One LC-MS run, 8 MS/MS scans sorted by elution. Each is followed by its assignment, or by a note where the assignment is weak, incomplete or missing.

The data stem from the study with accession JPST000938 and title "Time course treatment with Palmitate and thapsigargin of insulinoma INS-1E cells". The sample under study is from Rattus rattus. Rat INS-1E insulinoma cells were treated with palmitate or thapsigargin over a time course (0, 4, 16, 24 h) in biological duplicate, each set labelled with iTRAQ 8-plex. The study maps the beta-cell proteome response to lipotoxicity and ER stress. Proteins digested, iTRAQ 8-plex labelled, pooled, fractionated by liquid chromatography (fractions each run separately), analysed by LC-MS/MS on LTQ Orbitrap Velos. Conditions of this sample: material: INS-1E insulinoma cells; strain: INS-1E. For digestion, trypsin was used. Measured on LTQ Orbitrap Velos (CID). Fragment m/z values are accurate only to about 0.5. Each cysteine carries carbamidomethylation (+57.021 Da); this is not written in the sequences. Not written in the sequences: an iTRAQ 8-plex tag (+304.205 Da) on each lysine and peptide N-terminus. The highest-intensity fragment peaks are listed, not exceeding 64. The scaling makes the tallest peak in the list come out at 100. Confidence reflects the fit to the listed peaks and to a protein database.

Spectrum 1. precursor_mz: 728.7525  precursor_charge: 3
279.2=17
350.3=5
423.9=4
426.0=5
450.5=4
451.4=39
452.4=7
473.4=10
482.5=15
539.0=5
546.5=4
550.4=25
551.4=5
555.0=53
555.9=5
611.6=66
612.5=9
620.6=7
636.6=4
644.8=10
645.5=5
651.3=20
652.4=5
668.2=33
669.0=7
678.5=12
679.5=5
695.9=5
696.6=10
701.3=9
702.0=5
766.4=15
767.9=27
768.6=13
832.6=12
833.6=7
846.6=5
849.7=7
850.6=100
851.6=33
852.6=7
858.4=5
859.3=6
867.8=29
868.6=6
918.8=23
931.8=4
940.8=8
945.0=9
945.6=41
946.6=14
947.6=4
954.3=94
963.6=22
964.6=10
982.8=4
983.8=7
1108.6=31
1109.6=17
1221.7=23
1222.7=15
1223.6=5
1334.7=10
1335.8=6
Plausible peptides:
1. QIENGVYLIN(deam)GQVK [strong]
Chemical formula: C84[13C]14H162N24[15N]2O29
Mass error: -2.5 ppm
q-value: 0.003
Peak assignments:
279.2=17 (?)
350.3=5 (?)
423.9=4 (?)
426.0=5 (y5++)
450.5=4 (?)
451.4=39 (y1+)
452.4=7 (y1+ iso1)
473.4=10 (b6++ or y6-H2O++)
482.5=15 (y6++)
539.0=5 (y7++)
546.5=4 (b2+)
550.4=25 (y2+)
551.4=5 (y2+ iso1)
555.0=53 (b7++)
555.9=5 (?)
611.6=66 (b8++)
612.5=9 (?)
620.6=7 (y8++)
636.6=4 (?)
644.8=10 (?)
645.5=5 (?)
651.3=20 (?)
652.4=5 (?)
668.2=33 (b9++)
669.0=7 (?)
678.5=12 (y3+)
679.5=5 (y3+ iso1)
695.9=5 (?)
696.6=10 (?)
701.3=9 (?)
702.0=5 (?)
766.4=15 (?)
767.9=27 (?)
768.6=13 (?)
832.6=12 (y5-H2O+)
833.6=7 (?)
846.6=5 (b5+)
849.7=7 (?)
850.6=100 (y5+)
851.6=33 (y5+ iso1)
852.6=7 (?)
858.4=5 (?)
859.3=6 (?)
867.8=29 (b13++ or y13-H2O++)
868.6=6 (?)
918.8=23 (?)
931.8=4 (?)
940.8=8 (?)
945.0=9 (?)
945.6=41 (b6+ or y6-H2O+)
946.6=14 (?)
947.6=4 (?)
954.3=94 (?)
963.6=22 (y6+)
964.6=10 (y6+ iso1)
982.8=4 (?)
983.8=7 (?)
1108.6=31 (b7+)
1109.6=17 (b7+ iso1)
1221.7=23 (b8+)
1222.7=15 (b8+ iso1)
1223.6=5 (?)
1334.7=10 (b9+)
1335.8=6 (b9+ iso1)

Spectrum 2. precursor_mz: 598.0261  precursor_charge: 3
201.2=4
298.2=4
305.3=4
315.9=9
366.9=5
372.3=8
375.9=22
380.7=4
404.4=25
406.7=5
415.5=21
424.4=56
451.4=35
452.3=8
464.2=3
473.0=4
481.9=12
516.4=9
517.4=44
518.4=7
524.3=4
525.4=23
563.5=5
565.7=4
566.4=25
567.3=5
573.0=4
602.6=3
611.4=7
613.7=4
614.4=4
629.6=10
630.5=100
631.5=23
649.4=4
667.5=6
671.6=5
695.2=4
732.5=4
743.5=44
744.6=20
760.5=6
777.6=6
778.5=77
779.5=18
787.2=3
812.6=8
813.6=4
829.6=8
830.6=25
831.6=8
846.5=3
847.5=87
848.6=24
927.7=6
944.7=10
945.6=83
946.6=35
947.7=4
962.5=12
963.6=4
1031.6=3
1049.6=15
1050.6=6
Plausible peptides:
1. VLLISDPT(-h2o)TDK [moderate]
2. VLLISDPTT(-h2o)DK [very weak]
The site of the modification is ambiguous.
Peak assignments for the first candidate:
201.2=4 (?)
298.2=4 (?)
305.3=4 (?)
315.9=9 (b3++)
366.9=5 (?)
372.3=8 (?)
375.9=22 (y4++)
380.7=4 (?)
404.4=25 (b1+)
406.7=5 (?)
415.5=21 (y5-H2O++)
424.4=56 (y5++)
451.4=35 (y1+)
452.3=8 (y1+ iso1)
464.2=3 (?)
473.0=4 (?)
481.9=12 (y6++)
516.4=9 (y7-H2O++)
517.4=44 (b2+)
518.4=7 (b2+ iso1)
524.3=4 (?)
525.4=23 (y7++)
563.5=5 (b8++)
565.7=4 (?)
566.4=25 (y2+)
567.3=5 (y2+ iso1)
573.0=4 (?)
602.6=3 (?)
611.4=7 (?)
613.7=4 (?)
614.4=4 (?)
629.6=10 (y9-H2O++)
630.5=100 (b3+)
631.5=23 (b3+ iso1)
649.4=4 (y3-H2O+)
667.5=6 (y3+)
671.6=5 (b10++)
695.2=4 (y10++)
732.5=4 (y4-H2O+)
743.5=44 (b4+)
744.6=20 (b4+ iso1)
760.5=6 (?)
777.6=6 (?)
778.5=77 (?)
779.5=18 (?)
787.2=3 (?)
812.6=8 (b5-H2O+)
813.6=4 (b5-H2O+ iso1)
829.6=8 (y5-H2O+)
830.6=25 (b5+)
831.6=8 (b5+ iso1)
846.5=3 (?)
847.5=87 (y5+)
848.6=24 (y5+ iso1)
927.7=6 (?)
944.7=10 (?)
945.6=83 (b6+)
946.6=35 (b6+ iso1)
947.7=4 (?)
962.5=12 (y6+)
963.6=4 (y6+ iso1)
1031.6=3 (y7-H2O+)
1049.6=15 (y7+)
1050.6=6 (y7+ iso1)

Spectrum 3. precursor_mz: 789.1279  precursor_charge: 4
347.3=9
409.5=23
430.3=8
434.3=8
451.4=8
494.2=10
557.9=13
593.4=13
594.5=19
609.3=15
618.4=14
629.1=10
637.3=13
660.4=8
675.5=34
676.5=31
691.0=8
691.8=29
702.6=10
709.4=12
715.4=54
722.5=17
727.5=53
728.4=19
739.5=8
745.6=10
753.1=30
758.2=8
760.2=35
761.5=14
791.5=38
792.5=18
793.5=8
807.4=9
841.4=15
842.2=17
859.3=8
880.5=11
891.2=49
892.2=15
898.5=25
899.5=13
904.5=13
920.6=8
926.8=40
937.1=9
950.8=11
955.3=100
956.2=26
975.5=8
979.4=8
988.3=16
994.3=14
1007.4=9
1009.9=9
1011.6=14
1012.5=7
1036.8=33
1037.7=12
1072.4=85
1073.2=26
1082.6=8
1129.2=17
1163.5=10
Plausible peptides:
1. RGEAVPEAAAM(ox)DYVAGYALCLDM(diox)TAR [strong]
Chemical formula: C126[13C]7H213N36[15N]O45S3
Mass error: -1.9 ppm
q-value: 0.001
Peak assignments:
347.3=9 (y3+)
409.5=23 (b5++)
430.3=8 (?)
434.3=8 (?)
451.4=8 (?)
494.2=10 (?)
557.9=13 (b8++)
593.4=13 (b9++)
594.5=19 (?)
609.3=15 (?)
618.4=14 (?)
629.1=10 (b10++)
637.3=13 (?)
660.4=8 (?)
675.5=34 (?)
676.5=31 (?)
691.0=8 (?)
691.8=29 (?)
702.6=10 (b11++)
709.4=12 (?)
715.4=54 (?)
722.5=17 (?)
727.5=53 (?)
728.4=19 (?)
739.5=8 (?)
745.6=10 (?)
753.1=30 (?)
758.2=8 (?)
760.2=35 (b12++)
761.5=14 (?)
791.5=38 (?)
792.5=18 (?)
793.5=8 (?)
807.4=9 (?)
841.4=15 (b13++)
842.2=17 (?)
859.3=8 (?)
880.5=11 (?)
891.2=49 (b14++)
892.2=15 (?)
898.5=25 (y7+)
899.5=13 (y7+ iso1)
904.5=13 (?)
920.6=8 (?)
926.8=40 (b15++)
937.1=9 (?)
950.8=11 (?)
955.3=100 (b16++)
956.2=26 (?)
975.5=8 (?)
979.4=8 (?)
988.3=16 (?)
994.3=14 (?)
1007.4=9 (?)
1009.9=9 (?)
1011.6=14 (y8+ or y18-H2O++)
1012.5=7 (?)
1036.8=33 (b17++)
1037.7=12 (?)
1072.4=85 (b18++)
1073.2=26 (?)
1082.6=8 (y9+)
1129.2=17 (?)
1163.5=10 (?)

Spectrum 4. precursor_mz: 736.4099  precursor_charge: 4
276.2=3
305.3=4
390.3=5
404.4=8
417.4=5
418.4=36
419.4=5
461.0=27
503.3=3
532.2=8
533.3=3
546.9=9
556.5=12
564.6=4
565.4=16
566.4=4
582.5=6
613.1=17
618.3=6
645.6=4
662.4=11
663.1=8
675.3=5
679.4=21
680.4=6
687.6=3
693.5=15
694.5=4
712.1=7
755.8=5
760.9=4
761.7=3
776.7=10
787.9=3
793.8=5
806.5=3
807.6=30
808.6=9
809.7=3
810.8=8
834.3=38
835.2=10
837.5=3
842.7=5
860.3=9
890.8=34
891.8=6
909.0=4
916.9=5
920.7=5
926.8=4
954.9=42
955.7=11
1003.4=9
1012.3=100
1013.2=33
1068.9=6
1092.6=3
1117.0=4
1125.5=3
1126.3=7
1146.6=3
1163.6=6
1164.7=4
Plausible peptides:
1. IFQNLN(deam)GALDEVVLKFDQNR [strong]
Chemical formula: C118[13C]14H212N34[15N]2O39
Mass error: -0.6 ppm
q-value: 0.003
Peak assignments:
276.2=3 (?)
305.3=4 (?)
390.3=5 (a1+)
404.4=8 (b4++)
417.4=5 (y3+)
418.4=36 (b1+)
419.4=5 (b1+ iso1)
461.0=27 (b5++)
503.3=3 (?)
532.2=8 (y4+)
533.3=3 (y4+ iso1)
546.9=9 (b7++)
556.5=12 (y6++ or y11+++)
564.6=4 (?)
565.4=16 (b2+)
566.4=4 (b2+ iso1)
582.5=6 (?)
613.1=17 (y7++)
618.3=6 (?)
645.6=4 (?)
662.4=11 (y8++ or y5-NH3+)
663.1=8 (?)
675.3=5 (?)
679.4=21 (y5+)
680.4=6 (y5+ iso1)
687.6=3 (?)
693.5=15 (b3+)
694.5=4 (b3+ iso1)
712.1=7 (?)
755.8=5 (?)
760.9=4 (?)
761.7=3 (?)
776.7=10 (y10++)
787.9=3 (?)
793.8=5 (?)
806.5=3 (?)
807.6=30 (b4+)
808.6=9 (b4+ iso1)
809.7=3 (?)
810.8=8 (b12++)
834.3=38 (y11++)
835.2=10 (?)
837.5=3 (?)
842.7=5 (?)
860.3=9 (b13++)
890.8=34 (y12++)
891.8=6 (?)
909.0=4 (?)
916.9=5 (?)
920.7=5 (b5+)
926.8=4 (?)
954.9=42 (y14++)
955.7=11 (?)
1003.4=9 (?)
1012.3=100 (y15++)
1013.2=33 (?)
1068.9=6 (?)
1092.6=3 (b7+)
1117.0=4 (?)
1125.5=3 (?)
1126.3=7 (?)
1146.6=3 (b8-NH3+)
1163.6=6 (b8+)
1164.7=4 (b8+ iso1)

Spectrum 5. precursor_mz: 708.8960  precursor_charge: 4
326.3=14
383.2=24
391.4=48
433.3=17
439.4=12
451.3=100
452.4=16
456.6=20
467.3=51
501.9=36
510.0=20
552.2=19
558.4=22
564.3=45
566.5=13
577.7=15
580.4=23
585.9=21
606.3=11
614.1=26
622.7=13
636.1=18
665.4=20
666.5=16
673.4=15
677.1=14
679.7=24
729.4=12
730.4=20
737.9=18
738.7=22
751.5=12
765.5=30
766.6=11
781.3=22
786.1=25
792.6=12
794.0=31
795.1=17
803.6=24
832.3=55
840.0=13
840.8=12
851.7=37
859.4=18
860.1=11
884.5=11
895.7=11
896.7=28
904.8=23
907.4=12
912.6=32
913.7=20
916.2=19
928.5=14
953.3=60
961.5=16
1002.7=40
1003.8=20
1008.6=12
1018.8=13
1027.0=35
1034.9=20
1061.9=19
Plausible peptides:
1. QM(ox)NAFLEGFTELLP(ox)IDLIK [weak]
Peak assignments:
326.3=14 (?)
383.2=24 (?)
391.4=48 (?)
433.3=17 (b1+)
439.4=12 (?)
451.3=100 (y1+)
452.4=16 (y1+ iso1)
456.6=20 (?)
467.3=51 (?)
501.9=36 (?)
510.0=20 (y6++)
552.2=19 (?)
558.4=22 (?)
564.3=45 (y2+)
566.5=13 (y7++)
577.7=15 (?)
580.4=23 (b2+)
585.9=21 (?)
606.3=11 (?)
614.1=26 (?)
622.7=13 (?)
636.1=18 (?)
665.4=20 (?)
666.5=16 (?)
673.4=15 (?)
677.1=14 (?)
679.7=24 (?)
729.4=12 (?)
730.4=20 (b10++)
737.9=18 (y10++)
738.7=22 (?)
751.5=12 (?)
765.5=30 (b4+)
766.6=11 (b4+ iso1)
781.3=22 (?)
786.1=25 (?)
792.6=12 (y4+)
794.0=31 (?)
795.1=17 (?)
803.6=24 (?)
832.3=55 (?)
840.0=13 (y12++)
840.8=12 (?)
851.7=37 (b12++)
859.4=18 (?)
860.1=11 (?)
884.5=11 (?)
895.7=11 (?)
896.7=28 (?)
904.8=23 (y13++)
907.4=12 (?)
912.6=32 (b5+)
913.7=20 (b5+ iso1)
916.2=19 (?)
928.5=14 (?)
953.3=60 (?)
961.5=16 (y14++)
1002.7=40 (?)
1003.8=20 (?)
1008.6=12 (?)
1018.8=13 (y6+)
1027.0=35 (?)
1034.9=20 (y15++)
1061.9=19 (?)

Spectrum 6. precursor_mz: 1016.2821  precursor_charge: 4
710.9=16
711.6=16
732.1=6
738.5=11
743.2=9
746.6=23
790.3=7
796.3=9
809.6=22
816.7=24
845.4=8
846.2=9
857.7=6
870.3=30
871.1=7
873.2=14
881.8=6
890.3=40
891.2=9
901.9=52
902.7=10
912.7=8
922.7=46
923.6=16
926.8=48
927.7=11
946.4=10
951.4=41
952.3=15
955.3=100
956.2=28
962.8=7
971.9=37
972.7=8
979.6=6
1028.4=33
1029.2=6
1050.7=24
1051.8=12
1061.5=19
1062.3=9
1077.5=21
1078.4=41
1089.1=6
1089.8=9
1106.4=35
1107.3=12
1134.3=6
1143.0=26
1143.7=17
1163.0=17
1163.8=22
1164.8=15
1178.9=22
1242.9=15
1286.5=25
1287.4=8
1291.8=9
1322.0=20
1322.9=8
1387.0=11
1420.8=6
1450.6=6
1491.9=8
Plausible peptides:
1. FQSAAIGALQEASEAYLVGLFEDTNLCAIH(ox)AK [moderate]
Peak assignments:
710.9=16 (?)
711.6=16 (?)
732.1=6 (y10++)
738.5=11 (b4+)
743.2=9 (?)
746.6=23 (?)
790.3=7 (?)
796.3=9 (?)
809.6=22 (b5+)
816.7=24 (?)
845.4=8 (?)
846.2=9 (?)
857.7=6 (?)
870.3=30 (y12++)
871.1=7 (?)
873.2=14 (?)
881.8=6 (y21+++)
890.3=40 (b15++)
891.2=9 (?)
901.9=52 (?)
902.7=10 (?)
912.7=8 (?)
922.7=46 (b6+)
923.6=16 (b6+ iso1)
926.8=48 (y13++)
927.7=11 (?)
946.4=10 (?)
951.4=41 (?)
952.3=15 (?)
955.3=100 (y14++)
956.2=28 (?)
962.8=7 (?)
971.9=37 (b16++)
972.7=8 (?)
979.6=6 (b7+)
1028.4=33 (b17++)
1029.2=6 (?)
1050.7=24 (b8+)
1051.8=12 (b8+ iso1)
1061.5=19 (y16++)
1062.3=9 (?)
1077.5=21 (b18++)
1078.4=41 (?)
1089.1=6 (?)
1089.8=9 (?)
1106.4=35 (b19++)
1107.3=12 (?)
1134.3=6 (?)
1143.0=26 (y17++)
1143.7=17 (?)
1163.0=17 (b20++)
1163.8=22 (b9+)
1164.8=15 (b9+ iso1)
1178.9=22 (?)
1242.9=15 (y19++)
1286.5=25 (y20++)
1287.4=8 (?)
1291.8=9 (b10+)
1322.0=20 (y21++)
1322.9=8 (?)
1387.0=11 (?)
1420.8=6 (b11+)
1450.6=6 (y23++)
1491.9=8 (b12+)

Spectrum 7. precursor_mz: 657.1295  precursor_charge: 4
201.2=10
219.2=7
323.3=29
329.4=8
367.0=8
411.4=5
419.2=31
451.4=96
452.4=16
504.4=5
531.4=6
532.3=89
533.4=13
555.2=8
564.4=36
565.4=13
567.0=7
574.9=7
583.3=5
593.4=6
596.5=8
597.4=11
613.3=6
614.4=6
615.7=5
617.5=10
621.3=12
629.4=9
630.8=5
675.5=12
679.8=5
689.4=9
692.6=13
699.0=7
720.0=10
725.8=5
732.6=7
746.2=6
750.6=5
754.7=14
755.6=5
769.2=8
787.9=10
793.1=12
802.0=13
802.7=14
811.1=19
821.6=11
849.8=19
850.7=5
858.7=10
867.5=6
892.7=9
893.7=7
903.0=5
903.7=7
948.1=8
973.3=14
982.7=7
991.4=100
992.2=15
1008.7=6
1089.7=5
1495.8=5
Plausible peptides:
1. NLLSTW(diox)DEVILIAEQLK [strong]
Chemical formula: C105[13C]14H197N27[15N]2O36
Mass error: +0.1 ppm
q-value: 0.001
Peak assignments:
201.2=10 (?)
219.2=7 (?)
323.3=29 (b3++)
329.4=8 (?)
367.0=8 (?)
411.4=5 (y4++)
419.2=31 (b1+)
451.4=96 (y1+)
452.4=16 (y1+ iso1)
504.4=5 (a2+)
531.4=6 (?)
532.3=89 (b2+)
533.4=13 (b2+ iso1)
555.2=8 (?)
564.4=36 (y2+)
565.4=13 (y2+ iso1)
567.0=7 (?)
574.9=7 (?)
583.3=5 (?)
593.4=6 (?)
596.5=8 (?)
597.4=11 (?)
613.3=6 (?)
614.4=6 (?)
615.7=5 (?)
617.5=10 (a3+)
621.3=12 (?)
629.4=9 (?)
630.8=5 (?)
675.5=12 (y3-NH3+)
679.8=5 (?)
689.4=9 (?)
692.6=13 (y3+)
699.0=7 (?)
720.0=10 (?)
725.8=5 (?)
732.6=7 (b4+)
746.2=6 (?)
750.6=5 (?)
754.7=14 (b10++)
755.6=5 (?)
769.2=8 (?)
787.9=10 (y11++)
793.1=12 (?)
802.0=13 (b11-H2O++)
802.7=14 (?)
811.1=19 (b11++)
821.6=11 (y4+)
849.8=19 (?)
850.7=5 (?)
858.7=10 (b12-H2O++)
867.5=6 (b12++)
892.7=9 (y5+)
893.7=7 (y5+ iso1)
903.0=5 (b13++)
903.7=7 (?)
948.1=8 (?)
973.3=14 (?)
982.7=7 (?)
991.4=100 (y14++)
992.2=15 (?)
1008.7=6 (?)
1089.7=5 (?)
1495.8=5 (?)

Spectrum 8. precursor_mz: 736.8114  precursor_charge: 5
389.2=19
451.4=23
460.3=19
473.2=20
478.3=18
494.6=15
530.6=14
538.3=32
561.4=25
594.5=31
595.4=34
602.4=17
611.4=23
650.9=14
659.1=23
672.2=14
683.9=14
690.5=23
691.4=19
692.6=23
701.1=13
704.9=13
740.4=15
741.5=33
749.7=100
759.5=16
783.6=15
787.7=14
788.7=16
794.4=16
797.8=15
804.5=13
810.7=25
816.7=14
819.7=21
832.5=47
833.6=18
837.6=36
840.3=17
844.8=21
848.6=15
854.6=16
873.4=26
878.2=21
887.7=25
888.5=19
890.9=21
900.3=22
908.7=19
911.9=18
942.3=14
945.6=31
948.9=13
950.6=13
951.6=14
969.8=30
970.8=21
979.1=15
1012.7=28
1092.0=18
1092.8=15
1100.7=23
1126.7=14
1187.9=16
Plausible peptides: unidentified